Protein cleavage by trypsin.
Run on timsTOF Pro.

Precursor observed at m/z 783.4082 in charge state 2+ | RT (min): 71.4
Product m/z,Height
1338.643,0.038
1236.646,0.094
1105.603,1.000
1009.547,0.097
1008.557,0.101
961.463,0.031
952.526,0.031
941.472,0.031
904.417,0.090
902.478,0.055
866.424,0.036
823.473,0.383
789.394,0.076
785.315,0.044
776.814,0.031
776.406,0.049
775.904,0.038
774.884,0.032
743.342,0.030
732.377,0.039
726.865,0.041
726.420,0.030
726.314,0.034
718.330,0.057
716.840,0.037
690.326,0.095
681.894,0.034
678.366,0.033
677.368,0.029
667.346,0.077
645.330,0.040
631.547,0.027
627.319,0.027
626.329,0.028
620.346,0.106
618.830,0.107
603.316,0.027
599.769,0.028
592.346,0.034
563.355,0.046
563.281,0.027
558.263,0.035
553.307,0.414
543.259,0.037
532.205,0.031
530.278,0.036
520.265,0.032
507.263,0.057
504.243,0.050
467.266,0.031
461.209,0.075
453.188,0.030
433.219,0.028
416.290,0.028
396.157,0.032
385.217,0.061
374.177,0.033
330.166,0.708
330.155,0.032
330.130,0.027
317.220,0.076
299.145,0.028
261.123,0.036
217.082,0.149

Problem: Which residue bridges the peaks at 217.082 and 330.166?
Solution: They sit 113.084 apart, and that matches leucine or isoleucine (L/I) (residue mass 113.084).

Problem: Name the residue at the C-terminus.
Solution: Lysine, symbol K.

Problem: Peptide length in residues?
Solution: 14 residues.

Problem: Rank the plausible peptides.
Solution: SEIMPGQPYFVLGK, 99%

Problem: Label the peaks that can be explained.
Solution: 1105.60 y10, 330.17 b3, 553.31 y10(2+), 823.47 y7, 217.08 b2, 618.83 y11(2+), 620.35 int PYFVL, 1008.56 y9, 690.33 int PGQPYF, 1236.65 y11, 317.22 y3, 461.21 b4, 507.26 int PYFV, 563.36 y5, 543.26 int PGQPY, 261.12 int PY, 558.26 b5, 726.31 b7-17, 374.18 int EIM, 774.88 precursor-17(2+), 726.42 y6, 743.34 b7, 677.37 int PYFVLG, 416.29 y4
Likely interfering peptide: NISFTVWDVGGQDK/2 at m/z 783.39, with 504.24 y5, 563.28 b5, 904.42 y8, 1338.64 y12